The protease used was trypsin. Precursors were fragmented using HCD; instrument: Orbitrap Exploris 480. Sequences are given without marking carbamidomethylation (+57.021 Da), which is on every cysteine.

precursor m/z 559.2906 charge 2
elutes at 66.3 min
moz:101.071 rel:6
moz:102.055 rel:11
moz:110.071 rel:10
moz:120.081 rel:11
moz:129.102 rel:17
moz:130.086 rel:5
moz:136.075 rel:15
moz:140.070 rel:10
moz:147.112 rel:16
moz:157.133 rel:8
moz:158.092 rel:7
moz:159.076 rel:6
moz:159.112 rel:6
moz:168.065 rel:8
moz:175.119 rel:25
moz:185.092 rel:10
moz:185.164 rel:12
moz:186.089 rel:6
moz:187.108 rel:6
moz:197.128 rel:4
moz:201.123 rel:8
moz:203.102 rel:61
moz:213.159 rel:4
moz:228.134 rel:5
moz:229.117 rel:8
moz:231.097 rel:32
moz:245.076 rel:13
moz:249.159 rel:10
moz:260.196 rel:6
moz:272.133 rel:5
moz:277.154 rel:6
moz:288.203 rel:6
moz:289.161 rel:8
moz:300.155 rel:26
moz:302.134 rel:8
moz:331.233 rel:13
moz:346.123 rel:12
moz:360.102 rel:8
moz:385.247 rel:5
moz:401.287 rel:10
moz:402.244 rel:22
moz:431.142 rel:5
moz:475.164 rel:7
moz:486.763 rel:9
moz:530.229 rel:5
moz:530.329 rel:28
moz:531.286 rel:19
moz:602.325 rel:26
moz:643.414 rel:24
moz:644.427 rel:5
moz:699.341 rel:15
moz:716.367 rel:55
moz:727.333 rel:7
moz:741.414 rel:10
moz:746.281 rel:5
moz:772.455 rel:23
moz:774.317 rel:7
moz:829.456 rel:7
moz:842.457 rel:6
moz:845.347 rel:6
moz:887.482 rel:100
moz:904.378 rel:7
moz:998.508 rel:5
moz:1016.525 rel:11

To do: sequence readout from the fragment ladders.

The 2+ precursor at m/z 559.2906 corresponds to a neutral mass of 1116.567 Da.

Stepping through the y ions from the C-terminus, beginning from water plus a proton (19.018):
y1 175.119: +156.101 = R
y2 288.203: +113.084 = L/I
y3 401.287: +113.084 = L/I
y4 530.329: +129.042 = E
y5 643.414: +113.085 = L/I
y6 772.455: +129.041 = E
y7 887.482: +115.027 = D
y8 1016.525: +129.043 = E
Delta mass, final y ion to intact peptide (MH+): 101.05 = T

b ladder (N-terminus first), start = proton (1.007):
b2 231.097: +230.090 = maybe E + T, or M + V; order not shown
b3 346.123: +115.026 = D
b4 475.164: +129.041 = E

The peptide that matches is TEDEIELLR, with a calculated mass of 1116.566 Da. The masses do not tell L from I, so that choice is not read from the ladders.

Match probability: 0.99
What each peak is: 887.482 y_7+; 203.102 a_2+; 231.097 b_2+; 530.329 y_4+; 175.119 y_1+; 643.414 y_5+; 772.455 y_6+; 245.076 int(ED); 346.123 b_3+; 102.055 imm E; 1016.525 y_8+; 401.287 y_3+; 158.092 y_1-NH3+; 475.164 b_4+; 288.203 y_2+; 998.508 y_8-H2O+
Looks chimeric with: VSDIDEDAINAEINR [z=3] - 187.108 b_2+; 289.161 y_2+; 302.134 b_3+; 402.244 y_3+; 531.286 y_4+; 602.325 y_5+; 716.367 y_6+; 774.317 b_7+; 829.456 y_7+; 845.347 b_8+